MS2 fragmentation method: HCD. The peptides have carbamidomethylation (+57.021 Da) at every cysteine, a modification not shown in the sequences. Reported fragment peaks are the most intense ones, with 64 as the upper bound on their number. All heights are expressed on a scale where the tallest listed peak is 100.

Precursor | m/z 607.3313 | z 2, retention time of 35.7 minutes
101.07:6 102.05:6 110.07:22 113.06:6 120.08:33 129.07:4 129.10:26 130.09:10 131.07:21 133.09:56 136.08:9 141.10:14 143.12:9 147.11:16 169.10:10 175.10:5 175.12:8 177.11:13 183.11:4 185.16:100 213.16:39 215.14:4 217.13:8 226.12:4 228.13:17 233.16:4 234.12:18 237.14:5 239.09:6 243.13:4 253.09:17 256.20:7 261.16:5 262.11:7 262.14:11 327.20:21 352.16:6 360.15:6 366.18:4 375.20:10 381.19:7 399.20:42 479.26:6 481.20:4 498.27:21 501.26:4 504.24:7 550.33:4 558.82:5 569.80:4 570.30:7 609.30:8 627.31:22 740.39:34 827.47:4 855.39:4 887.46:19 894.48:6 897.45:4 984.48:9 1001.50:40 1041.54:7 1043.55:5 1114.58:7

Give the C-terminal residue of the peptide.
That is lysine (K).

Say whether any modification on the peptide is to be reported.
Modifications to report: none.

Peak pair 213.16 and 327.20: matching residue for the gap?
The step is 114.04; asparagine (N) has residue mass 114.04 and matches it.

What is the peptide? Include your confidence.
VLNFLEVHDK [confident]

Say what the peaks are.
| m/z | ion |
|---|---|
| 147.11 | y1 |
| 262.14 | y2 |
| 399.20 | y3 |
| 498.27 | y4 |
| 627.31 | y5 |
| 740.39 | y6 |
| 887.46 | y7 |
| 1001.50 | y8 |
| 501.26 | y8++ |
| 1114.58 | y9 |
| 213.16 | b2 |
| 327.20 | b3 |
| 129.10 | y1-H2O |
| 130.09 | y1-NH3 |
| 381.19 | y3-H2O |
| 609.30 | y5-H2O |
| 984.48 | y8-NH3 |
| 185.16 | a2 |
| 215.14 | internal LE-CO |
| 228.13 | internal LN |
| 233.16 | internal FL-CO |
| 237.14 | internal VH |
| 243.13 | internal LE |
| 253.09 | internal HD |
| 261.16 | internal FL |
| 352.16 | internal VHD |
| 366.18 | internal EVH |
| 375.20 | internal LNF |
| 479.26 | internal LEVH |
| 481.20 | internal EVHD |
| 504.24 | internal NFLE |
| 102.05 | imm. E |
| 110.07 | imm. H |
| 120.08 | imm. F |

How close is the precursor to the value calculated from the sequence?
Calculated m/z: 607.3324; error: -1.8 ppm.

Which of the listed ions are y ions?
y1, y2, y3, y4, y5, y6, y7, y8 and y9.

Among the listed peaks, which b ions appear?
b2 and b3.

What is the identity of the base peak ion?
The identity of the m/z 185.16 peak is a2: the first 2 residues (VL), charge 1+, minus CO.